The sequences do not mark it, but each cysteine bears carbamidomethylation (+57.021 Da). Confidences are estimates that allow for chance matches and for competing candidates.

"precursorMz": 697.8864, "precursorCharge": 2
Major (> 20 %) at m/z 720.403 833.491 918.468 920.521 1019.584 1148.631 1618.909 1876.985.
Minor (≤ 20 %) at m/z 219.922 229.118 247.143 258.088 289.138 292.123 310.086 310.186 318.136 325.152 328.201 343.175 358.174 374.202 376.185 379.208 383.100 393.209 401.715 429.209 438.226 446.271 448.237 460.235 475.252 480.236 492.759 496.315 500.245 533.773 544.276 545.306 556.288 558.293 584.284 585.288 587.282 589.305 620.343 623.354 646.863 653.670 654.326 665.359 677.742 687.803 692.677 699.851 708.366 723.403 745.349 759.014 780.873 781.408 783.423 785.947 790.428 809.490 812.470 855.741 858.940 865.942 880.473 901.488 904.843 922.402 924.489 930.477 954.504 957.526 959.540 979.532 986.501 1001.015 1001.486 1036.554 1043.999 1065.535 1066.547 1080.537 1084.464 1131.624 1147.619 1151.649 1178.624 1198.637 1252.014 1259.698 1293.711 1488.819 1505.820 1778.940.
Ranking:
* LDFVLTSLM(+15.99)ALR [0.85]
* something unlisted [0.15]
PTMs: oxidation on M9; Chemical formula: C63H107N15O18S; Monoisotopic mass: 1393.7639 Da; Precursor mass error: -4.1 ppm; Bonds covered: 4 of 11; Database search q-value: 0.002; Protein: Regulator of microtubule dynamics protein 3 (Rmdn3, Q3UJU9); Position in protein: 94-105; Taxon: Mus musculus
Ions assigned: 229.118 (b2) | 358.174 (b3-H2O) | 376.185 (b3) | 475.252 (b4) | 790.428 (y7-NH3) | 920.521 (y8) | 1019.584 (y9) | 1036.554 (b9) | 1148.631 (y10-H2O)

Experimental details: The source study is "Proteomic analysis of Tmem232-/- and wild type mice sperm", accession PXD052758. Sample origin: Mus musculus. Experimental condition: material: sperm from caudal epididymis; time: 8 weeks old; multiplexed genotypes: Tmem232 knockout and wild type. Proteolysis: trypsin. Data were collected on timsTOF Pro. Fragment peaks have been charge-reduced to 1+ wherever their charge could be determined.